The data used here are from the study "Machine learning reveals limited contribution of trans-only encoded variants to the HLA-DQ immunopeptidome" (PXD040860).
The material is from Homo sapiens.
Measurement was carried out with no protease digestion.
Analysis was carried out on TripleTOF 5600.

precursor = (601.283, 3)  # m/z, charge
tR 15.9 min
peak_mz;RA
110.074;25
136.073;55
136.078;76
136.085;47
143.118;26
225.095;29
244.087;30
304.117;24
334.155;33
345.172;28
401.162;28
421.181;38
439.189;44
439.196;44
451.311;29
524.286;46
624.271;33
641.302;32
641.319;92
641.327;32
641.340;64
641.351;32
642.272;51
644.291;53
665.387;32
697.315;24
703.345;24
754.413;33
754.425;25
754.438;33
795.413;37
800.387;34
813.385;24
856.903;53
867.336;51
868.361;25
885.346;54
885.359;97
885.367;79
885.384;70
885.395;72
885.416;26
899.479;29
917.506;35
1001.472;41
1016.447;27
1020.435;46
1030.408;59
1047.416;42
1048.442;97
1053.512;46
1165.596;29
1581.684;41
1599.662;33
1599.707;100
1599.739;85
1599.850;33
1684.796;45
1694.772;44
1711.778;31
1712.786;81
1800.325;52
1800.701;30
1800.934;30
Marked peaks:
immonium H	110.074
immonium Y	136.078
int VDHS	439.196
b6-H2O	624.271
y6	641.327
b6	642.272
y7	754.413
b15++	856.903
b8-H2O	867.336
b8-NH3	868.361
b8	885.359
y8-H2O	899.479
y8	917.506
a9	1020.435
b9-H2O	1030.408
b9	1048.442
b14-H2O	1581.684
b14	1599.707
a15	1684.796
b15-H2O	1694.772
b15	1712.786
ID: GPKDEDQDYIVDHSIA
Confidence in the match: 90%
Backbone bonds with an ion: 6 of 15; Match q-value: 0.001; Protein: Protein SCO2 homolog, mitochondrial (SCO2, O43819); Protein's organism: Homo sapiens